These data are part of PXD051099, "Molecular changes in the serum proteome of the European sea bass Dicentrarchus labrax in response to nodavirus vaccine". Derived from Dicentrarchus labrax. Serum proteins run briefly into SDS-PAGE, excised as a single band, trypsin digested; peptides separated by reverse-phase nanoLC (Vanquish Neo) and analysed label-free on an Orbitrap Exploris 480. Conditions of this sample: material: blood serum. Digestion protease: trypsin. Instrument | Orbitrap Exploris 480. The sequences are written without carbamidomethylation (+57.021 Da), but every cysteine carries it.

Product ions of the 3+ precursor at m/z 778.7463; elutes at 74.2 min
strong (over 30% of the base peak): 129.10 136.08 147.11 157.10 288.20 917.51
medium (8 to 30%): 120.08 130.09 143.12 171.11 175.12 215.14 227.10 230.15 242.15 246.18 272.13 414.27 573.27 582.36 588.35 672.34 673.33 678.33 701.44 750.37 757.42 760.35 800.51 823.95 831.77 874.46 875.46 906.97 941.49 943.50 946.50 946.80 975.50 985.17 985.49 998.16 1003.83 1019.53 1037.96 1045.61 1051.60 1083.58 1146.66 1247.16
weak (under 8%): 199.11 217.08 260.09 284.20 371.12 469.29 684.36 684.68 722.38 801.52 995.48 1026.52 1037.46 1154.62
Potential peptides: {"AVLTHADLTM(+15.99)DVNHVITQALR": "almost certain"}
Modified residues: oxidation on M10
Molecular formula: C100H168N30O32S
Error: +0.4 ppm
Matched intensity: 24%
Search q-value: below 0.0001
Source protein: Vitellogenin domain-containing protein (apobb.1, A0A8C4GX89)
Residues: 3386-3406
Measured neutral mass: 2333.217 Da
Order taken from the database: A1-V2, A6-V12, T17-A19
Annotation: 143.12 is a2+, 171.11 is b2+, 175.12 is y1+, 284.20 is b3+, 288.20 is y2+, 469.29 is y8++, 588.35 is y5+, 701.44 is y6+, 757.42 is p-CH4SO+++, 800.51 is y7+, 906.97 is y16++, 943.50 is y17-CH4SO++, 975.50 is y17++, 1051.60 is y9+